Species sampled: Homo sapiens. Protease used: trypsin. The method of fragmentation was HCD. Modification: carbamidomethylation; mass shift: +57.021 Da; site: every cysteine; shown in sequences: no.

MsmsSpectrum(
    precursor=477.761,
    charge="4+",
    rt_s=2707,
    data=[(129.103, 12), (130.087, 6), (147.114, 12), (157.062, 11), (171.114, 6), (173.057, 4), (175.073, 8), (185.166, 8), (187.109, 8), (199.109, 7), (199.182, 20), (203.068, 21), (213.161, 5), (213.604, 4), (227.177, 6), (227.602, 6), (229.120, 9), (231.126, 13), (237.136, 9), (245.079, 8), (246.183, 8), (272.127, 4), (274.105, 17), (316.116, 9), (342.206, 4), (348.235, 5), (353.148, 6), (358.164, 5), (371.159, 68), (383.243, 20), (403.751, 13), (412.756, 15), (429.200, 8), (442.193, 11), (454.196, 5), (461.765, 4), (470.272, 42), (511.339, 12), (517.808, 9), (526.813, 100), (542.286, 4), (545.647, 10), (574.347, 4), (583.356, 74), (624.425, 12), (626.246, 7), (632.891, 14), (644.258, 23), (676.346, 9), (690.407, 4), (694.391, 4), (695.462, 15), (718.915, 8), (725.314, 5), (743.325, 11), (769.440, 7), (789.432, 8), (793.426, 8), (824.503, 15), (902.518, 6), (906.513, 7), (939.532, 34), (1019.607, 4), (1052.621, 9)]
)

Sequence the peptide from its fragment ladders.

Precursor at m/z 477.761 and 4+, hence neutral mass 1907.015 Da.

y ladder (C-terminus first), start = water + proton (19.018):
y1 147.114: +128.096 = K
y2 246.183: +99.069 = V
y3 383.243: +137.060 = H
y4 511.339: +128.096 = K
y5 624.425: +113.086 = L/I
y6 695.462: +71.037 = A
y7 824.503: +129.041 = E
y8 939.532: +115.029 = D
y9 1052.621: +113.089 = L/I
Gap between the last y ion and the whole peptide (MH+): 855.40 = an open gap

b ladder, starting at 1.007 for a proton, read from the N-terminus:
b2 203.068: +202.061 = a gap consistent with A + M, or D + S
b3 274.105: +71.037 = A
b4 371.159: +97.054 = P
b(n) 644.258: +273.099 = a gap consistent with C(+57.02) + L/I, or S + W
b(n) 743.325: +99.067 = V

Across the two ladders, b 743.325 to the complement of y 1052.621: 113.08 = L/I

From these steps alone: {202.061}AP{273.099}VLLDEALKHVK. L stands for leucine or isoleucine, which have the same mass.

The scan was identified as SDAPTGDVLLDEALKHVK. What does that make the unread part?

- SD: calculated 202.059, observed 202.061
- TGD: calculated 273.096, observed 273.099
The whole peptide comes to 1907.000 Da, against 1907.015 measured.

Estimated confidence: 0.99
Interpreted peaks: 147.114 y1, 246.183 y2, 383.243 y3, 511.339 y4, 624.425 y5, 695.462 y6, 348.235 y6^2+, 824.503 y7, 412.756 y7^2+, 939.532 y8, 470.272 y8^2+, 1052.621 y9, 526.813 y9^2+, 583.356 y10^2+, 632.891 y11^2+, 690.407 y12^2+, 718.915 y13^2+, 769.440 y14^2+, 545.647 y15^3+, 203.068 b2, 274.105 b3, 371.159 b4, 644.258 b7, 743.325 b8, 129.103 y1-H2O, 130.087 y1-NH3, 403.751 y7-H2O^2+, 517.808 y9-H2O^2+, 574.347 y10-H2O^2+, 353.148 b4-H2O, 454.196 b5-H2O, 626.246 b7-H2O, 725.314 b8-H2O, 175.073 a2, 171.114 internal PT-CO, 173.057 internal GD, 185.166 internal VL-CO, 199.109 internal PT, 199.182 internal LL-CO, 213.161 internal VL, 227.177 internal LL, 229.120 internal LD, 237.136 internal HV, 245.079 internal DE, 272.127 internal GDV, 316.116 internal DEA, 342.206 internal LLD, 358.164 internal LDE, 429.200 internal LDEA